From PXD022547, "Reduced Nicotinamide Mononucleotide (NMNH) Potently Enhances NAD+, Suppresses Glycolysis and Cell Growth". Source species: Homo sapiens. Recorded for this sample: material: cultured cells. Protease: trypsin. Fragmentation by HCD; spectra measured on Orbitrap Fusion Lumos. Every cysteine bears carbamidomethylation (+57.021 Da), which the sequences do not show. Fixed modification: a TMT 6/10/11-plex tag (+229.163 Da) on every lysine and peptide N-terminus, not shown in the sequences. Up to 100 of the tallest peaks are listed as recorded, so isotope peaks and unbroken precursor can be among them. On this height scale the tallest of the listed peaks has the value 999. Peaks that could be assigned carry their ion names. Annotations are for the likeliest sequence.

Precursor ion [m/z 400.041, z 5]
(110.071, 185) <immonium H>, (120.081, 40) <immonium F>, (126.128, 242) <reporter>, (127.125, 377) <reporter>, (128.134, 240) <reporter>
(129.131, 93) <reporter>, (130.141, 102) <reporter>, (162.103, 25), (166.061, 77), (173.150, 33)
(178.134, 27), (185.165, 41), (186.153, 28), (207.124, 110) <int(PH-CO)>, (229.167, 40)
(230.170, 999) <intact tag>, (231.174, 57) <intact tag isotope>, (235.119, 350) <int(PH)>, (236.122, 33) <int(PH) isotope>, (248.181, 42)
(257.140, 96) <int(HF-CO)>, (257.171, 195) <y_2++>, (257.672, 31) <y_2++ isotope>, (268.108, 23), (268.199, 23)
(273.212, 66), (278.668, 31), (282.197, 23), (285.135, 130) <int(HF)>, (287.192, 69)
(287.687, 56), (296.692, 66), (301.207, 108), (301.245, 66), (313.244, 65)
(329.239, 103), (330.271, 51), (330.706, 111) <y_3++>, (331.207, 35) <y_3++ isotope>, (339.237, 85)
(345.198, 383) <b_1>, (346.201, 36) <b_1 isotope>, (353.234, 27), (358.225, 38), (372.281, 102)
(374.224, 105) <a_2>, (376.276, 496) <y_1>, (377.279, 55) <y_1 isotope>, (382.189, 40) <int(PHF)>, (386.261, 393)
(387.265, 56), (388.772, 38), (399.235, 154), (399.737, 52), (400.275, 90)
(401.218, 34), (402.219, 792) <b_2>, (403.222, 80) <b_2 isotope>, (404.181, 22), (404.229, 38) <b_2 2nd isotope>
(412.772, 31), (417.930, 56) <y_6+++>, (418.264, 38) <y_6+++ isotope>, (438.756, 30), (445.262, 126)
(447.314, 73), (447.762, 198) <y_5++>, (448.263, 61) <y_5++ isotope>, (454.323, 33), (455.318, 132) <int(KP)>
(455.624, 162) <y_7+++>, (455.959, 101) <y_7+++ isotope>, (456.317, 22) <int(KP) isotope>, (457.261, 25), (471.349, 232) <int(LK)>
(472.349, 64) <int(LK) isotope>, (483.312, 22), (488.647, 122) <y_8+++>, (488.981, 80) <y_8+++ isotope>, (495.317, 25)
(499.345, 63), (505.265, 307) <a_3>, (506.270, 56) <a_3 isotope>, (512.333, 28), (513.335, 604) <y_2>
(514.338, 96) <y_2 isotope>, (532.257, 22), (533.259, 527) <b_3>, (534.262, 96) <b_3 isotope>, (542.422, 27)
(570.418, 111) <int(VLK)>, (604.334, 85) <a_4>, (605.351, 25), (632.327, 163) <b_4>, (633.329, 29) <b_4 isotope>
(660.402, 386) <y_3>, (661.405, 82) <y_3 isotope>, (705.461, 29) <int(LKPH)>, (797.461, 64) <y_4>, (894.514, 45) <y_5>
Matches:
* N[Deamidated]GMVLKPHFHK (99%)
Modifications: deamidation on N1; Elemental formula: C84[13C]12H153N20[15N]3O20S; Monoisotopic mass: 1995.1697 Da; Matched intensity: 78%; Bonds covered: 10 of 10; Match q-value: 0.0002; From protein: Large ribosomal subunit protein eL13 (RPL13, P26373); Species: Homo sapiens; Neutral mass: 1995.169 Da